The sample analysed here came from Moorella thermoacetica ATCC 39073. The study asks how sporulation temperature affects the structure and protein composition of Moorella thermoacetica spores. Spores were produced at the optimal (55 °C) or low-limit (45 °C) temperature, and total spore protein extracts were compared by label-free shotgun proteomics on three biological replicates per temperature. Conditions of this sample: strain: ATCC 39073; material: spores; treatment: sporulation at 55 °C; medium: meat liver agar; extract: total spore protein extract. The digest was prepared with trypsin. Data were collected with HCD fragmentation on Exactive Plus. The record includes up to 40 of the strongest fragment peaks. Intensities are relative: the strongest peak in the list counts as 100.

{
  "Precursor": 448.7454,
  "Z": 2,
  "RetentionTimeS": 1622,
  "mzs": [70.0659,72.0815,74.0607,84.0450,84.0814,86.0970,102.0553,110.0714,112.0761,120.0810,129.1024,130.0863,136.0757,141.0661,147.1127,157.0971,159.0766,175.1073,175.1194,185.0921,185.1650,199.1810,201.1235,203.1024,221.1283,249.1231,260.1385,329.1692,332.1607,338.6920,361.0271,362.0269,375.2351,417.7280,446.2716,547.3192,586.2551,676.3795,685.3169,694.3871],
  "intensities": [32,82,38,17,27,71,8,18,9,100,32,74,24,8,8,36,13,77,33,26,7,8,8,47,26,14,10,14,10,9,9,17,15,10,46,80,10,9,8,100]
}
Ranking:
- TTFTATVR: confident
Mods: none | Chemical formula: C39H65N11O13 | Mass error: -0.1 ppm | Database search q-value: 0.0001 | Residues the ladder does not order: T6-V7
Peak labels:
ion	m/z
Imm-V	72.0815
a1	74.0607
Imm-F	120.0810
a2	175.1073
y1	175.1194
b2-18	185.0921
int TV	201.1235
b2	203.1024
int TF-28	221.1283
int TF	249.1231
b3-18	332.1607
y6-18(2+)	338.6920
y3	375.2351
y4	446.2716
y5	547.3192
y6-18	676.3795
y6	694.3871